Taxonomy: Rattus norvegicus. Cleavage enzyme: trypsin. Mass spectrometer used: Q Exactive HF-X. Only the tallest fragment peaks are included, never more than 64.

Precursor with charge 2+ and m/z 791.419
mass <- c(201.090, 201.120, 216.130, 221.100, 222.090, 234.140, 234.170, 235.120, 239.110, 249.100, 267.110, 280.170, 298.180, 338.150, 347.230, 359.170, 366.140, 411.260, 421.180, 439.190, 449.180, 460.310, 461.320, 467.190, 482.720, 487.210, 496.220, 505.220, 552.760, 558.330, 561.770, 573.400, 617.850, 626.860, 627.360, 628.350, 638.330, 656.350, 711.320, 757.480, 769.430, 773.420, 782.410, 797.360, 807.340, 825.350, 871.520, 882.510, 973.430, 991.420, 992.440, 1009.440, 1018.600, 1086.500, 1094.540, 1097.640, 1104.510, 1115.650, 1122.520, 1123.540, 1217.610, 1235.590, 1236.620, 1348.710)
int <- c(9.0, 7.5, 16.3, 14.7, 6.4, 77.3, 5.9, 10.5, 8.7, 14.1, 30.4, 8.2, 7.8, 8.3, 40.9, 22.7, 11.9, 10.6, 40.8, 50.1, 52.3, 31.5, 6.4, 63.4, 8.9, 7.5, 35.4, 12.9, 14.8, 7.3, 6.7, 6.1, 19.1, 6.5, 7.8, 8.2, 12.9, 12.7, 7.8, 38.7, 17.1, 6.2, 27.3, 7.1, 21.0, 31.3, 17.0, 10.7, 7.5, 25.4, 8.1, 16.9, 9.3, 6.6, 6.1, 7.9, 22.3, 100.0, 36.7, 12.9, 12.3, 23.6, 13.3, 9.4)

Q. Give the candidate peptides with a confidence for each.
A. EAEHPFNPSILLSK [very strong]

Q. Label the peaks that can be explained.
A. 201.090 = b(2), 216.130 = y(2)-H2O, 235.120 = internal HP, 249.100 = internal EH-H2O, 267.110 = internal EH, 338.150 = internal AEH, 347.230 = y(3), 359.170 = internal PFN, 411.260 = internal PSIL, 449.180 = b(4)-H2O, 460.310 = y(4), 467.190 = b(4), 496.220 = b(9)-H2O²⁺, 505.220 = b(9)²⁺, 552.760 = b(10)-H2O²⁺, 558.330 = y(10)²⁺, 561.770 = b(10)²⁺, 573.400 = y(5), 617.850 = y(11)-H2O²⁺, 626.860 = y(11)²⁺, 627.360 = y(11)²⁺ 13C, 711.320 = b(6), 757.480 = y(7), 782.410 = precursor-H2O²⁺, 797.360 = a(7), 807.340 = b(7)-H2O, 825.350 = b(7), 871.520 = y(8), 991.420 = b(9)-H2O, 1009.440 = b(9), 1018.600 = y(9), 1097.640 = y(10)-H2O, 1104.510 = b(10)-H2O, 1115.650 = y(10), 1122.520 = b(10), 1217.610 = b(11)-H2O, 1235.590 = b(11), 1348.710 = b(12)

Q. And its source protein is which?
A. Cytochrome P450 2D26 (Cyp2d26, P10634), residues 170 to 183.

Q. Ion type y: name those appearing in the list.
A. y3, y4, y5, y7, y8, y9, y10 and y11.